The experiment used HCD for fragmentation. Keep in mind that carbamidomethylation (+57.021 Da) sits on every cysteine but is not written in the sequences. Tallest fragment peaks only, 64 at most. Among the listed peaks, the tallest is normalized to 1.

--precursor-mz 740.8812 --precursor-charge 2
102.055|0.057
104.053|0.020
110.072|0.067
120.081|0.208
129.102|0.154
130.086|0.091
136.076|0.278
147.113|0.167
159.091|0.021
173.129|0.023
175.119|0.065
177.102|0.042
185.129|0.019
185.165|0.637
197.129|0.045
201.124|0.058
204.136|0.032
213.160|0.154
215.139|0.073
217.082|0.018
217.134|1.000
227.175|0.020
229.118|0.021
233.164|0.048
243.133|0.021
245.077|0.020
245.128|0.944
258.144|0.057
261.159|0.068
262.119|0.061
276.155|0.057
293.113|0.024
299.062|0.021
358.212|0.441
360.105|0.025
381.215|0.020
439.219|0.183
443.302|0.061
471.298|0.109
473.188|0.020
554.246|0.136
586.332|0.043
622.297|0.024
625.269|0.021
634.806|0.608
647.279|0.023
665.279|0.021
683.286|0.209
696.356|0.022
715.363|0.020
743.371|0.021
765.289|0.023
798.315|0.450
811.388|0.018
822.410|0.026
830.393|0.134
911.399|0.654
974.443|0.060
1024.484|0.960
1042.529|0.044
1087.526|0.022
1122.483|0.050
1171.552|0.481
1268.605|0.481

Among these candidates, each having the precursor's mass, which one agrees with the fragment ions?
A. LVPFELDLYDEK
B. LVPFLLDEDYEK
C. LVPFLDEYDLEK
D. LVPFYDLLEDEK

LVPFLLDEDYEK, choice B.

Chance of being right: 99%
Interpreted peaks:
  217.134 int. PF-CO
  1024.484 y8
  245.128 int. PF
  911.399 y7
  185.165 a2
  634.806 y10(2+)
  1268.605 y10
  1171.552 y9
  798.315 y6
  358.212 int. PFL
  136.076 immonium Y
  683.286 y5
  120.081 immonium F
  439.219 y3
  147.113 y1
  129.102 y1-H2O
  213.160 b2
  554.246 y4
  471.298 int. PFLL
  130.086 y1-NH3
  261.159 int. FL
  201.124 int. LD-CO
  258.144 y2-H2O
  276.155 y2
  102.055 immonium E
  233.164 int. FL-CO
  197.129 int. VP
  360.105 int. DED
  293.113 int. YE
  665.279 y5-H2O
  229.118 int. LD
  227.175 int. LL
  473.188 int. LDED
  715.363 int. PFLLDE
  245.077 int. DE
  217.082 int. DE-CO